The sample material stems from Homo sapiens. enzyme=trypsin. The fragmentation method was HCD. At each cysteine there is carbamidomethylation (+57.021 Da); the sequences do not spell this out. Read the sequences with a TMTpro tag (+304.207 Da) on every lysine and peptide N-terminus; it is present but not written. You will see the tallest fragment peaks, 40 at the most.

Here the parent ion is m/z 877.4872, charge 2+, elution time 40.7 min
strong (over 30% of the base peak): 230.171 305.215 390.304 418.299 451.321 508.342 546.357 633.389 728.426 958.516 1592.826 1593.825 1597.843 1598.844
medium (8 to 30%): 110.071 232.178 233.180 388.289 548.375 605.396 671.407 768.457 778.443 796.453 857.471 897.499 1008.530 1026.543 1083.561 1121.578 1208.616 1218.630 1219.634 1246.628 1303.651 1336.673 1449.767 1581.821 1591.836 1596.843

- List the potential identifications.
  1) LQSYTEGYGK (prob. 99%)

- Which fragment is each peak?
  * 305.215 = whole tag
* 390.304 = a1
* 418.299 = b1
* 451.321 = y1
* 508.342 = y2
* 546.357 = b2
* 605.396 = a3
* 633.389 = b3
* 671.407 = y3
* 728.426 = y4
* 768.457 = a4
* 778.443 = b4-H2O
* 796.453 = b4
* 857.471 = y5
* 897.499 = b5
* 958.516 = y6
* 1008.530 = b6-H2O
* 1026.543 = b6
* 1083.561 = b7
* 1121.578 = y7
* 1208.616 = y8
* 1218.630 = a8
* 1219.634 = a8 13C
* 1246.628 = b8
* 1303.651 = b9
* 1336.673 = y9

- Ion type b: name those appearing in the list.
  b1, b2, b3, b4, b5, b6, b7, b8 and b9.